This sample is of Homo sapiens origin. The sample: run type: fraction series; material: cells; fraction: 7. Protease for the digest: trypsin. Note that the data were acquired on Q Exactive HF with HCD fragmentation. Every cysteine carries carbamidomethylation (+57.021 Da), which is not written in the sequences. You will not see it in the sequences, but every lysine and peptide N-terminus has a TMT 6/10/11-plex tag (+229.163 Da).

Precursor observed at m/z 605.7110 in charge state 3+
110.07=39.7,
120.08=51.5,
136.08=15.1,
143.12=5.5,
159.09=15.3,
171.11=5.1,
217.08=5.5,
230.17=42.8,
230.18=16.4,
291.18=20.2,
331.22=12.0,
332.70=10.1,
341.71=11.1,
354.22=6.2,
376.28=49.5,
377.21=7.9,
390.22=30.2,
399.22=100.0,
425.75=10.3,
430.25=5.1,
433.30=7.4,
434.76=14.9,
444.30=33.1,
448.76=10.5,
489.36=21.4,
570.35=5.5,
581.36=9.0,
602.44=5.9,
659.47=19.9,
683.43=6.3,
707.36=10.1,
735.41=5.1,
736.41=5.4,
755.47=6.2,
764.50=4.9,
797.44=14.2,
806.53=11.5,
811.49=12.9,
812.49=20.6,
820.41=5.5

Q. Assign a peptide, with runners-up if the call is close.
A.
1. TIHTDVLFGLLK | confident, 99%

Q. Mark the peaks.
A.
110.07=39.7 imm. H,
120.08=51.5 imm. F,
136.08=15.1 ?,
143.12=5.5 internal GL-CO,
159.09=15.3 ?,
171.11=5.1 internal GL,
217.08=5.5 internal TD,
230.17=42.8 whole tag,
230.18=16.4 ?,
291.18=20.2 b3++,
331.22=12.0 b1+,
332.70=10.1 b4-H2O++,
341.71=11.1 b4++,
354.22=6.2 ?,
376.28=49.5 y1+,
377.21=7.9 ?,
390.22=30.2 b5-H2O++,
399.22=100.0 b5++,
425.75=10.3 ?,
430.25=5.1 ?,
433.30=7.4 ?,
434.76=14.9 ?,
444.30=33.1 b2+,
448.76=10.5 b6++,
489.36=21.4 y2+,
570.35=5.5 ?,
581.36=9.0 b3+,
602.44=5.9 y3+,
659.47=19.9 y4+,
683.43=6.3 ?,
707.36=10.1 ?,
735.41=5.1 ?,
736.41=5.4 ?,
755.47=6.2 ?,
764.50=4.9 ?,
797.44=14.2 b5+,
806.53=11.5 y5+,
811.49=12.9 ?,
812.49=20.6 ?,
820.41=5.5 ?